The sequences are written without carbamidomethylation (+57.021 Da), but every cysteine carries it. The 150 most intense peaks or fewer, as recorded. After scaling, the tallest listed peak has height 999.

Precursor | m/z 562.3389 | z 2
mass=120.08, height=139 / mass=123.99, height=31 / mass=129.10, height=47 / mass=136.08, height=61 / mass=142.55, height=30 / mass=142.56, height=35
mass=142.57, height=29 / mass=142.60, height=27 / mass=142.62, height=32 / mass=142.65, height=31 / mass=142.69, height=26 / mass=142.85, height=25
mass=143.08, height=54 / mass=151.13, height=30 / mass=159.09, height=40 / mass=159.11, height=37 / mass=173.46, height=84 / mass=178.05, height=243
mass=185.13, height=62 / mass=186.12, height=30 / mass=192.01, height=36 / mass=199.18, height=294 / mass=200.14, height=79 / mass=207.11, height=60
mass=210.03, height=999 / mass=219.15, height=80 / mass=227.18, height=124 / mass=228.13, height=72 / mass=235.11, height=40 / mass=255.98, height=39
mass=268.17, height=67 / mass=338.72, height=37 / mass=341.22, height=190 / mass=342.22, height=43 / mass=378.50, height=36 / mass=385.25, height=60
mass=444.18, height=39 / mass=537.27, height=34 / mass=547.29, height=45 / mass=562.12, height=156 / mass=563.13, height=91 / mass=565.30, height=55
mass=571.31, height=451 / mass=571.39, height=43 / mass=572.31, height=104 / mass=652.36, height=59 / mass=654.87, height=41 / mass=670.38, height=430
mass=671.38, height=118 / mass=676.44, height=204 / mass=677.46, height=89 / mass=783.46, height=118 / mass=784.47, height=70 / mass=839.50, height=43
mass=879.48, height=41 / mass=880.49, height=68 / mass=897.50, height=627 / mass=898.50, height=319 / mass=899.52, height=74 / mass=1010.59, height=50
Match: LINLVGESLR[Label:13C(6)15N(4)]
P(correct): 99%
Could also be: nothing close
Mods: a heavy SILAC label on R10
Elemental formula: C43[13C]6H88N10[15N]4O15
Monoisotopic mass: 1122.6636 Da
Mass error: -0.3 ppm
Explained intensity: 49%
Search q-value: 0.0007
Source protein: Large proline-rich protein BAG6 (BAG6, P46379)
Peaks accounted for: 185.13 is y1, 199.18 is a2, 200.14 is int(IN-CO), 227.18 is b2, 228.13 is int(IN), 341.22 is b3, 342.22 is b3 isotope, 385.25 is y3, 571.31 is y5, 572.31 is y5 isotope, 652.36 is y6-H2O, 670.38 is y6, 671.38 is y6 isotope, 783.46 is y7, 784.47 is y7 isotope, 897.50 is y8, 898.50 is y8 isotope, 1010.59 is y9

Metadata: Sample: Homo sapiens. Recorded for this sample: strain: HEK293T; material: cells; extract: FLAG pull-down of PP7-tagged RNA. The peptides come from proteins digested with trypsin. MS/MS on Orbitrap Fusion, fragmentation by HCD.